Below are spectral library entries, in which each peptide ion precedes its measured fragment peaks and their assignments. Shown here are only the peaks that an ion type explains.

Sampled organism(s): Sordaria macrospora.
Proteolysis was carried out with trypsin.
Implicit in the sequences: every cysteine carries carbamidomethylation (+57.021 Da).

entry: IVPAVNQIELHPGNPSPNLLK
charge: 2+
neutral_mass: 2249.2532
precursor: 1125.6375
peak_list:
- mz: 185.165
  intensity: 82
  assignment: "a2+"
- mz: 213.160
  intensity: 59
  assignment: "b2+"
- mz: 243.108
  intensity: 32
  assignment: "internal-NQ"
- mz: 260.196
  intensity: 31
  assignment: "y2+"
- mz: 268.165
  intensity: 128
  assignment: "internal-VPA"
- mz: 325.186
  intensity: 35
  assignment: "internal-PNL"
- mz: 356.192
  intensity: 38
  assignment: "internal-NQI"
- mz: 381.249
  intensity: 70
  assignment: "b4+"
- mz: 382.208
  intensity: 82
  assignment: "internal-PAVN"
- mz: 480.320
  intensity: 32
  assignment: "b5+"
- mz: 510.268
  intensity: 115
  assignment: "internal-PAVNQ"
- mz: 584.378
  intensity: 175
  assignment: "y5+"
- mz: 623.354
  intensity: 103
  assignment: "internal-PAVNQI"
- mz: 722.420
  intensity: 48
  assignment: "b7+"
- mz: 768.460
  intensity: 239
  assignment: "y7+"
- mz: 835.506
  intensity: 48
  assignment: "b8+"
- mz: 865.478
  intensity: 125
  assignment: "y8-NH3+"
- mz: 939.527
  intensity: 101
  assignment: "y9+"
- mz: 964.550
  intensity: 54
  assignment: "b9+"
- mz: 1019.562
  intensity: 150
  assignment: "y19++"
- mz: 1036.578
  intensity: 999
  assignment: "y10+"
- mz: 1077.625
  intensity: 52
  assignment: "b10+"
- mz: 1155.616
  intensity: 56
  assignment: "y11-H2O+"
- mz: 1173.636
  intensity: 276
  assignment: "y11+"
- mz: 1214.689
  intensity: 188
  assignment: "b11+"
- mz: 1286.719
  intensity: 144
  assignment: "y12+"
- mz: 1397.750
  intensity: 40
  assignment: "y13-H2O+"
- mz: 1415.766
  intensity: 121
  assignment: "y13+"
- mz: 1416.758
  intensity: 202
  assignment: "y13+ isotope"
- mz: 1482.812
  intensity: 31
  assignment: "b14+"
- mz: 1528.850
  intensity: 118
  assignment: "y14+"
- mz: 1656.910
  intensity: 52
  assignment: "y15+"
- mz: 1770.969
  intensity: 70
  assignment: "y16+"
- mz: 1870.021
  intensity: 51
  assignment: "y17+"
- mz: 1941.048
  intensity: 37
  assignment: "y18+"
- mz: 2021.080
  intensity: 255
  assignment: "y19-NH3+"
- mz: 2038.116
  intensity: 112
  assignment: "y19+"
Confidence: secure, 99%

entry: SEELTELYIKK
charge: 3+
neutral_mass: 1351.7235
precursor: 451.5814
peak_list:
- mz: 129.102
  intensity: 566
  assignment: "y1-H2O+"
- mz: 130.086
  intensity: 137
  assignment: "y1-NH3+"
- mz: 136.076
  intensity: 249
  assignment: "Imm-Y"
- mz: 147.113
  intensity: 247
  assignment: "y1+"
- mz: 187.144
  intensity: 83
  assignment: "internal-LT-CO"
- mz: 189.087
  intensity: 999
  assignment: "a2+"
- mz: 197.128
  intensity: 210
  assignment: "internal-LT-H2O"
- mz: 199.071
  intensity: 41
  assignment: "b2-H2O+"
- mz: 203.103
  intensity: 80
  assignment: "internal-TE-CO"
- mz: 213.086
  intensity: 93
  assignment: "internal-TE-H2O"
- mz: 215.139
  intensity: 542
  assignment: "internal-LT"
- mz: 217.082
  intensity: 577
  assignment: "b2+"
- mz: 225.122
  intensity: 93
  assignment: "internal-EL-H2O"
- mz: 231.097
  intensity: 227
  assignment: "internal-TE"
- mz: 241.081
  intensity: 55
  assignment: "internal-EE-H2O"
- mz: 242.186
  intensity: 145
  assignment: "internal-IK"
- mz: 243.133
  intensity: 105
  assignment: "internal-EL"
- mz: 249.160
  intensity: 109
  assignment: "internal-LY-CO"
- mz: 257.197
  intensity: 88
  assignment: "y2-H2O+"
- mz: 259.092
  intensity: 73
  assignment: "internal-EE"
- mz: 275.208
  intensity: 407
  assignment: "y2+"
- mz: 276.180
  intensity: 42
  assignment: "y4++"
- mz: 277.154
  intensity: 122
  assignment: "internal-LY"
- mz: 326.171
  intensity: 194
  assignment: "internal-ELT-H2O"
- mz: 328.113
  intensity: 55
  assignment: "b3-H2O+"
- mz: 344.181
  intensity: 152
  assignment: "internal-ELT"
- mz: 346.124
  intensity: 138
  assignment: "b3+"
- mz: 388.239
  intensity: 54
  assignment: "y6-H2O++"
- mz: 388.291
  intensity: 223
  assignment: "y3+"
- mz: 390.237
  intensity: 24
  assignment: "internal-LYI"
- mz: 406.197
  intensity: 79
  assignment: "internal-ELY"
- mz: 447.769
  intensity: 162
  assignment: "y7++"
- mz: 507.242
  intensity: 87
  assignment: "internal-TELY"
- mz: 542.244
  intensity: 28
  assignment: "b5-H2O+"
- mz: 551.355
  intensity: 526
  assignment: "y4+"
- mz: 559.827
  intensity: 218
  assignment: "y9-H2O++"
- mz: 568.828
  intensity: 54
  assignment: "y9++"
- mz: 624.346
  intensity: 32
  assignment: "y10-H2O++"
- mz: 664.439
  intensity: 453
  assignment: "y5+"
- mz: 671.282
  intensity: 30
  assignment: "b6-H2O+"
- mz: 775.468
  intensity: 66
  assignment: "y6-H2O+"
- mz: 793.482
  intensity: 401
  assignment: "y6+"
- mz: 876.512
  intensity: 32
  assignment: "y7-H2O+"
- mz: 894.531
  intensity: 593
  assignment: "y7+"
- mz: 1007.608
  intensity: 205
  assignment: "y8+"
Confidence: secure, 99%